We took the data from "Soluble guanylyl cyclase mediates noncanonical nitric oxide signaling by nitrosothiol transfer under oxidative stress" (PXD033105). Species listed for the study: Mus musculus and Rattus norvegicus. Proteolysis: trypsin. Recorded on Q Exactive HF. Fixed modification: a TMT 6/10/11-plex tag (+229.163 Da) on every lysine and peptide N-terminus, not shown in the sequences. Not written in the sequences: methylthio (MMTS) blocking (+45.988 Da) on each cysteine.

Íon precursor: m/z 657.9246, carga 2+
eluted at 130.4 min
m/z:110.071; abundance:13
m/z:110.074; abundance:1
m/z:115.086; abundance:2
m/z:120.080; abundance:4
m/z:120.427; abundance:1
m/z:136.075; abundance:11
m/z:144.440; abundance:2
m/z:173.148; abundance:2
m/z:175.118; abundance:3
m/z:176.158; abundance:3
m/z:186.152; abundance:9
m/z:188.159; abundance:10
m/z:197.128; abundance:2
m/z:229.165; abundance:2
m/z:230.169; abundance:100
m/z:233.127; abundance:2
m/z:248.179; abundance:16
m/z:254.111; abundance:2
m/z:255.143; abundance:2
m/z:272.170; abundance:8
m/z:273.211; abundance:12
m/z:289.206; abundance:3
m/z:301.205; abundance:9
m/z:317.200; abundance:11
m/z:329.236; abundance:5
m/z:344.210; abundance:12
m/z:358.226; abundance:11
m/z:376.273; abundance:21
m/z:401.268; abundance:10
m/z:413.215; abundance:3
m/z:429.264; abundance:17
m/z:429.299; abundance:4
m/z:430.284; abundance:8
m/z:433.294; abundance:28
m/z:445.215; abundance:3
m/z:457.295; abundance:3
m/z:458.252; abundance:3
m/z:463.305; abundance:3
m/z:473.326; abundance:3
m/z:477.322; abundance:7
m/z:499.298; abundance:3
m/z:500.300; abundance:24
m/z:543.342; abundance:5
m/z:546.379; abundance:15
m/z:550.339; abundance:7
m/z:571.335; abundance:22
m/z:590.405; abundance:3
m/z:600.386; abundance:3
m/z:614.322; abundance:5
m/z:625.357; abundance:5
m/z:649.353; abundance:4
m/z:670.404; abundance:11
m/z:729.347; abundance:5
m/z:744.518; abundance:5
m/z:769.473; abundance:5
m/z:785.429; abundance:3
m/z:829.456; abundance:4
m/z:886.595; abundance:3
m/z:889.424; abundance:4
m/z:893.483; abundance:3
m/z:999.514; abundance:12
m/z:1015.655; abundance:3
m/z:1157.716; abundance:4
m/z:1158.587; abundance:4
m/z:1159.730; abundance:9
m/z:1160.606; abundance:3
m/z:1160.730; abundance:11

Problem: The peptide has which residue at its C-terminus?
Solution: Lysine, i.e. K.

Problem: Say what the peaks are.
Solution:
m/z 376.27: y1 +K
m/z 433.29: y2 +G
m/z 546.38: y3 +L
m/z 744.52: y5 +VV
m/z 886.60: y7 +AA
m/z 301.21: b1 +A
m/z 358.23: b2 +G
m/z 429.26: b3 +A
m/z 500.30: b4 +A
m/z 571.34: b5 +A
m/z 670.40: b6 +V
m/z 769.47: b7 +V
m/z 273.21: a1
m/z 401.27: a3
m/z 543.34: a5
m/z 230.17: tag ion

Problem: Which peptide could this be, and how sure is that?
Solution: AGAAAVVLGK
Certainty: 99%

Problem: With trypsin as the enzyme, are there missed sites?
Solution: Missed sites: 0.

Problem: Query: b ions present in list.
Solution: b1, b2, b3, b4, b5, b6 and b7.